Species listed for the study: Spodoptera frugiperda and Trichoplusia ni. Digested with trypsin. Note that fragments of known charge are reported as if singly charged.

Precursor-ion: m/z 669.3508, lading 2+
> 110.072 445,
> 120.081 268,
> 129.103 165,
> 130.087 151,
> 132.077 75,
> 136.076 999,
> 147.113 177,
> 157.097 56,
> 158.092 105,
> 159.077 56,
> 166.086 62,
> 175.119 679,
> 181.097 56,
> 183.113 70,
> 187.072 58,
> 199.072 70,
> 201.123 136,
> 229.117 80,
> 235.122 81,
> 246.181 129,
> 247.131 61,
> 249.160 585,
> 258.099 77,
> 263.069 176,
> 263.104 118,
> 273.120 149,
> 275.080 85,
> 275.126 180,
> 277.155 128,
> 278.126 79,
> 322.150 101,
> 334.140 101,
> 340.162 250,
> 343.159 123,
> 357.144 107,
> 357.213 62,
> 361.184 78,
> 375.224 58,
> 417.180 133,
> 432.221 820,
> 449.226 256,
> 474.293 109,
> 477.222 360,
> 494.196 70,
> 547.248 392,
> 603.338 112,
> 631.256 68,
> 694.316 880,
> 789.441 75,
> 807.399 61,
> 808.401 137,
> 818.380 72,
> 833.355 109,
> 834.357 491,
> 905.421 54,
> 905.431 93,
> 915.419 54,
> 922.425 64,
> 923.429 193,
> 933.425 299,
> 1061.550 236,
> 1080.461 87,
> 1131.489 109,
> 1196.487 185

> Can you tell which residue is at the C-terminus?
Lysine (K).

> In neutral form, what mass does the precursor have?
Evaluating 2 × (m/z − 1.00728) gives 1336.687 Da.

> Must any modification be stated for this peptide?
None.

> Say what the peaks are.
136.076 [imm(Y)] | 249.160 [a2] | 1061.550 [y10] | 147.113 [y1] | 129.103 [y1-H2O] | 130.087 [y1-NH3] | 273.120 [internal-GTN] | 246.181 [y2] | 277.155 [b2] | 603.338 [y5] | 474.293 [y4] | 789.441 [y7] | 357.213 [y3-H2O] | 375.224 [y3]

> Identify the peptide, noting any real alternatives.
LYGTNSVEVEVK
Posterior probability: 0.99
Runners-up: none